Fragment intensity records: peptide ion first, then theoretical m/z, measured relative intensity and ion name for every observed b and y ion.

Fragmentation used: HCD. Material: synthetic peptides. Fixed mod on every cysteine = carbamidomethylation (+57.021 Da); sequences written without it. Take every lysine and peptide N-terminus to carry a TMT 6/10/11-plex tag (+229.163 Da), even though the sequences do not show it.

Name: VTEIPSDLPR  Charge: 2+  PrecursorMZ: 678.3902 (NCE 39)
175.119	25	y1
272.172	22	y2
329.239	30	b1
385.256	100	y3
430.286	10	b2
500.283	2	y4
559.329	58	b3
587.315	2	y5
672.413	51	b4
684.367	19	y6
797.452	14	y7
856.498	2	b6
926.494	4	y8
971.525	36	b7
1027.542	20	y9
1084.609	5	b8

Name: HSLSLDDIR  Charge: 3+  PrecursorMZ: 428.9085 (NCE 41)
175.119	34	y1
184.118	20	b1^2
227.634	11	b2^2
288.203	100	y2
327.692	2	b4^2
367.229	55	b1
403.230	10	y3
454.261	42	b2
518.257	9	y4
567.345	5	b3
631.341	5	y5
654.377	4	b4
718.373	10	y6

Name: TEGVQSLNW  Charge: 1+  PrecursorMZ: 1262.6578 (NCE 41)
331.218	31	b1
460.260	60	b2
517.282	100	b3
616.350	44	b4
744.409	40	b5
831.441	14	b6
944.525	1	b7

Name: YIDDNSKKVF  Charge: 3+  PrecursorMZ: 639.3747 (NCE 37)
166.086	4	y1
393.234	53	b1
490.339	7	y4^2
506.318	19	b2
533.855	14	y5^2
590.876	100	y6^2
621.345	71	b3
622.413	14	y3
647.856	17	b7^2
648.390	70	y7^2
705.903	24	y8^2
736.371	70	b4
762.445	39	y9^2
850.414	9	b5
937.446	5	b6
1294.704	3	b7
1410.799	5	y8